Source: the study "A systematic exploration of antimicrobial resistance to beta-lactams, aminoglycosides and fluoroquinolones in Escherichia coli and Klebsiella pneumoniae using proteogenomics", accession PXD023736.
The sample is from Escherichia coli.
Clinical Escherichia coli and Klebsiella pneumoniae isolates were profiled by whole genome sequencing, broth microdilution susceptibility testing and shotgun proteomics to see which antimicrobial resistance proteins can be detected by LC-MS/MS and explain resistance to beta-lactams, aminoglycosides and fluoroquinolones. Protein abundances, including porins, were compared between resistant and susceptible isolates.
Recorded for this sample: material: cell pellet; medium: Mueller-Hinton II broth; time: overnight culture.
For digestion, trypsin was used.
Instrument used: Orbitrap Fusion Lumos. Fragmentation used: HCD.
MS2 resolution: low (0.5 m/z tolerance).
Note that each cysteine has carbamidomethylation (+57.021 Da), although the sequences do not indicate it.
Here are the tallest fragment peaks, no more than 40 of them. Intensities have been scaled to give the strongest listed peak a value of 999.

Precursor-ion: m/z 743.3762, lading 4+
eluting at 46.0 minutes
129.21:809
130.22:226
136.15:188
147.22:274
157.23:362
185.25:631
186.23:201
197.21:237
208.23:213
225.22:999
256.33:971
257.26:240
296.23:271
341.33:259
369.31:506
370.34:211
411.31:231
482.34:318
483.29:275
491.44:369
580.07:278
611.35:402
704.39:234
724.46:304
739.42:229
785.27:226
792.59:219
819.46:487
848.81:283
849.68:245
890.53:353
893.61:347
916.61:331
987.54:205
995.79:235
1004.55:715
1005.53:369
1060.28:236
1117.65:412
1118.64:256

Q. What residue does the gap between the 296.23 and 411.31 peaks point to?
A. The interval measures 115.08 and matches aspartate (D), residue mass 115.03.

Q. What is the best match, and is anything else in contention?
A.
#1 SHADAELKEYLQQLGEHQTTSIGSSLK (confidence 0.99)

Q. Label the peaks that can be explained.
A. y1+ (147.22); y5+ (491.44); y8+ (792.59); y9+ (893.61); y11++ (580.07); y18++ (995.79); y19++ (1060.28); y25+++ (916.61); b2+ (225.22); b3+ (296.23); b4+ (411.31); b5+ (482.34); b6+ (611.35); b7+ (724.46); y1-H2O+ (129.21); a2+ (197.21); immonium Y (136.15)

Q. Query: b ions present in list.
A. b2, b3, b4, b5, b6 and b7.

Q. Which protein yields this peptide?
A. 3'(2'),5'-bisphosphate nucleotidase CysQ (cysQ, Q8XCG6), residues 157 to 183.

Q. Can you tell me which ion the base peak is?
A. m/z 225.22 = b2+; the first 2 residues (SH), charge 1+.

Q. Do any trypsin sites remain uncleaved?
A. The missed-cleavage count is 1, with no cut after K8.